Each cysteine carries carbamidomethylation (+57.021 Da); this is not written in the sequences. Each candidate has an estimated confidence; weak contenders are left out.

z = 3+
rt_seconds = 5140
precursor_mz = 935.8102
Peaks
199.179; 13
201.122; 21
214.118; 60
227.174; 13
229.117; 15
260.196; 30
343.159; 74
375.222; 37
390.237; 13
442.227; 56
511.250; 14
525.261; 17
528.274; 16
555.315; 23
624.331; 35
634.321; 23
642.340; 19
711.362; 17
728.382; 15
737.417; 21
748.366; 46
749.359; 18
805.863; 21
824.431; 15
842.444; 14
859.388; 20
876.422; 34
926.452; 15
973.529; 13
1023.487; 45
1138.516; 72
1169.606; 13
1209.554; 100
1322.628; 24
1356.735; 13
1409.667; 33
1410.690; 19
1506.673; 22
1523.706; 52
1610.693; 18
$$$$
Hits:
#1 NVEVLSLSVNNINSLADFQNCVDLK [0.99]
PTMs: only the fixed ones; Molecular formula: C120H197N33O42S; Theoretical neutral mass: 2804.4015 Da; Error: +2.6 ppm; Bonds covered: 17 of 24; Residues the ladder does not order: N1-V2, L7-N11, C21-V22, L24-K25
Peak labels: 201.122 = int. LS | 214.118 = b2 | 229.117 = int. VE | 260.196 = y2 | 343.159 = b3 | 375.222 = y3 | 442.227 = b4 | 555.315 = b5 | 624.331 = b6-H2O | 634.321 = y5 | 642.340 = b6 | 737.417 = b7-H2O | 748.366 = y6 | 859.388 = y7-NH3 | 876.422 = y7 | 1023.487 = y8 | 1138.516 = y9 | 1169.606 = b11 | 1209.554 = y10 | 1322.628 = y11 | 1409.667 = y12 | 1506.673 = y13-NH3 | 1523.706 = y13

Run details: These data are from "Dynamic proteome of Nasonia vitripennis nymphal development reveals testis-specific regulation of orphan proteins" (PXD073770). Organism of origin: Nasonia vitripennis. The digest was prepared with trypsin. Measured on Q Exactive HF.